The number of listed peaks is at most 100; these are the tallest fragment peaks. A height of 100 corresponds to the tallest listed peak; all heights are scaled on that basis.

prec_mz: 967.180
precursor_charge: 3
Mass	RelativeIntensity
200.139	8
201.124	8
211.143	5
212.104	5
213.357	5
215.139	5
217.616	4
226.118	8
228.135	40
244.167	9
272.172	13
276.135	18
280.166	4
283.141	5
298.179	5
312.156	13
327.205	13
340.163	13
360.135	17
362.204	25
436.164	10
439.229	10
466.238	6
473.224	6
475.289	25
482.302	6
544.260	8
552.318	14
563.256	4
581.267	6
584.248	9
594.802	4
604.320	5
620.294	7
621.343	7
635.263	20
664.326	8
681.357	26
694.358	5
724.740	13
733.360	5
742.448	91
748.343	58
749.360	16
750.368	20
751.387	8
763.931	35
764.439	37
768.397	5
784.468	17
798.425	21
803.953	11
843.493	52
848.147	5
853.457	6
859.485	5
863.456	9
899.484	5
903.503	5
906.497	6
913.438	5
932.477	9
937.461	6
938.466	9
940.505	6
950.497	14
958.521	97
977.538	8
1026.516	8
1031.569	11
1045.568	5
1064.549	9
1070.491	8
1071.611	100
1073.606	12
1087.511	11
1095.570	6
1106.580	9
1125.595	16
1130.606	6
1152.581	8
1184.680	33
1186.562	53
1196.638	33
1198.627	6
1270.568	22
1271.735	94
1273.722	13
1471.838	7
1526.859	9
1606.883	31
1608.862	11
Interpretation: FQC(cam)AQLPNQVLESISIIDTPGILSGAK
Estimated probability: 99%
Chemical formula: C128H211N33O41S; Explained intensity: 56%; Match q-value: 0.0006; Source protein: EH domain-containing protein 2b (ehd2b, Q6P3J7); Position in protein: 134-160; Protein's organism: Danio rerio; Precursor neutral mass: 2898.518 Da; Residues the ladder does not order: F1-Q2, A4-Q5, P7-Q9, L11-E12, S13-I14, P20-I22, S24-K27
Ions assigned:
200.139 y_2-H2O
201.124 y_2-NH3
211.143 internal-LP
212.104 internal-PN
228.135 internal-QV
276.135 b_2
340.163 internal-PNQ
360.135 internal-QC(cam)A
362.204 y_4
436.164 b_3
439.229 internal-PNQV
475.289 y_5
552.318 internal-PNQVL
635.263 b_5
681.357 internal-PNQVLE
742.448 y_8
748.343 b_6
843.493 y_9
940.505 y_10-H2O
958.521 y_10
1071.611 y_11
1087.511 b_9
1184.680 y_12
1186.562 b_10
1271.735 y_13
1471.838 y_15

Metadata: Organism of origin: Danio rerio. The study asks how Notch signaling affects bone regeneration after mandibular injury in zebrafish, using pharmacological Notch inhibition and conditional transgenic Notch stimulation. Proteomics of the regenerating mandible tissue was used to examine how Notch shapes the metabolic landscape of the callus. Experimental condition: material: regenerating mandible tissue. Digestion: trypsin. Analysis was carried out on Q Exactive HF. Processing: isotope clusters collapsed and converted to charge 1; other peaks left as measured.